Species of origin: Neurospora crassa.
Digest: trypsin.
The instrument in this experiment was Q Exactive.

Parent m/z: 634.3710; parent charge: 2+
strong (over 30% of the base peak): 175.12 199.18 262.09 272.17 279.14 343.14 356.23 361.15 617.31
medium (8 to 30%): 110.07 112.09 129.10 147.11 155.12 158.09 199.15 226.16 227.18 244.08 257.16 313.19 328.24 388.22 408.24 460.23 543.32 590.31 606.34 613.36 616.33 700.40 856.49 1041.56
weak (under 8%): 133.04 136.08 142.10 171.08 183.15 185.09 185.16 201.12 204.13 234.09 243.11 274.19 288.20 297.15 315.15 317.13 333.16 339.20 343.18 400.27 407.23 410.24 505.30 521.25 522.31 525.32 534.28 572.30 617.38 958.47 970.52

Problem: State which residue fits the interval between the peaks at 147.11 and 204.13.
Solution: The gap amounts to 57.02; the matching residue is glycine (G) at residue mass 57.02.

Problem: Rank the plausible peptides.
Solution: ILANGVSPKPSGK [99%]

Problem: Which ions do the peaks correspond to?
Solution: 129.10 -> y1-18, 147.11 -> y1, 199.18 -> a2, 204.13 -> y2, 227.18 -> b2, 388.22 -> y4, 613.36 -> y6, 700.40 -> y7, 856.49 -> y9, 970.52 -> y10, 1041.56 -> y11

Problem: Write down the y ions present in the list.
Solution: y1, y2, y4, y6, y7, y9, y10 and y11.